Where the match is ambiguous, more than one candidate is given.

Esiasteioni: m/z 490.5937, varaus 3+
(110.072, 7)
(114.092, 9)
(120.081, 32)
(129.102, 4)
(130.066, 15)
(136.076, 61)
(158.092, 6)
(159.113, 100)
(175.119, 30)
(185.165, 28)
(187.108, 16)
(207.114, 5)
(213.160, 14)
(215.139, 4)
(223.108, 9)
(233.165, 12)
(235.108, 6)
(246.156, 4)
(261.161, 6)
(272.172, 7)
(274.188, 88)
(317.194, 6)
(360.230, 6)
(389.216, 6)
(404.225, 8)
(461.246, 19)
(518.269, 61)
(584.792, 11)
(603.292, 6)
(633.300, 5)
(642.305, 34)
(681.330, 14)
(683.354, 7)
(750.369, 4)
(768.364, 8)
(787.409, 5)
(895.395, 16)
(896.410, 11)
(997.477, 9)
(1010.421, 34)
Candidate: LVFLTGASYGGSAAR
Assignment confidence: high
Close rivals: none
PTMs: none | Chemical formula: C66H104N18O20 | Precursor error: -5.5 ppm | Intensity explained: 45% | Cleavages seen: 11 of 14 | Organism: Frankia alni | Precursor neutral mass: 1468.759 Da | Order not fixed by the main ion series: L1-V2, T5-A7
Fragment annotation: 175.12 -> y(1); 246.16 -> y(2); 317.19 -> y(3); 404.23 -> y(4); 461.25 -> y(5); 518.27 -> y(6); 681.33 -> y(7); 768.36 -> y(8); 997.48 -> y(11); 213.16 -> b(2); 360.23 -> b(3); 158.09 -> y(1)-NH3; 185.17 -> a(2); 215.14 -> internal LT; 233.17 -> internal FL-CO; 261.16 -> internal FL; 120.08 -> imm. F; 136.08 -> imm. Y

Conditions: The sample derives from Frankia alni ACN14a. Experimental condition: strain: ACN14a. enzyme=trypsin. Instrument | Q Exactive.